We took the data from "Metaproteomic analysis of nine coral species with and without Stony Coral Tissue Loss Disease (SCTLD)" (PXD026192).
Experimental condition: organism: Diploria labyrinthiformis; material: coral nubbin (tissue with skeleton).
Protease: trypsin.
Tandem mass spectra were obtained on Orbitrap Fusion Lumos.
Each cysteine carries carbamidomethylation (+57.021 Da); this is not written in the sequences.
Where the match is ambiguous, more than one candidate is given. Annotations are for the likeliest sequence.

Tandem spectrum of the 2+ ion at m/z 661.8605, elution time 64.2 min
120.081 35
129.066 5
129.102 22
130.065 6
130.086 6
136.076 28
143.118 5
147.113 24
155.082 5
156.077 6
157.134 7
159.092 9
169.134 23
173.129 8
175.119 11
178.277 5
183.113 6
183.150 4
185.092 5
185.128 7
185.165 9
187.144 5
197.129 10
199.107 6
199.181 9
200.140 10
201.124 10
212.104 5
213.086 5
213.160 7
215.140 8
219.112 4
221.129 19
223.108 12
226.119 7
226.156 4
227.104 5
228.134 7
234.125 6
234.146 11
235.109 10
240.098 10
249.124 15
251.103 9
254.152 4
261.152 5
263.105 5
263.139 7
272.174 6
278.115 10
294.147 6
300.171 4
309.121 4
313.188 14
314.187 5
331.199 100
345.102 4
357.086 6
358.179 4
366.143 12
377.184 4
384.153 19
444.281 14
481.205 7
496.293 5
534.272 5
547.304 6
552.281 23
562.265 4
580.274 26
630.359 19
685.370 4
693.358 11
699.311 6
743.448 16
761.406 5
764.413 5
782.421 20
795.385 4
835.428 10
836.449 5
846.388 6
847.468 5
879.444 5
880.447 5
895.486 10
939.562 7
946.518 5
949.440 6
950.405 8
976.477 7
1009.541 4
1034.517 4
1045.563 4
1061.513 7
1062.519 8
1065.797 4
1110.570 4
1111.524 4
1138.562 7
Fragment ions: 147.113 is y1 +K; 234.146 is y2 +S; 331.199 is y3 +P; 444.281 is y4 +I; 630.359 is y5 +W; 743.448 is y6 +I; 939.562 is y8 +PV; 240.098 is b2 +[-17.0265]-QQ; 384.153 is b4 +SG; 481.205 is b5 +P; 580.274 is b6 +V; 693.358 is b7 +I; 879.444 is b8 +W; 129.102 is y1-H2O; 130.086 is y1-NH3; 313.188 is y3-H2O; 309.121 is b3-H2O; 366.143 is b4-H2O; 562.265 is b6-H2O; 212.104 is a2; 552.281 is a6; 254.152 is internal-GPV; 496.293 is internal-PVIW; 159.092 is W immonium; 880.447 is b8 iso1
Likeliest peptide: [-17.0265]-QQSGPVIWIPSK
P(correct): 99%
Formula: C62H95N15O17
Monoisotopic mass: 1321.7030 Da
Precursor mass error: +2.6 ppm
Cleavages seen: 9 of 11
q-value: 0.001
Precursor neutral mass: 1321.706 Da
Residues whose order the peaks leave open: Q1-Q2, S3-G4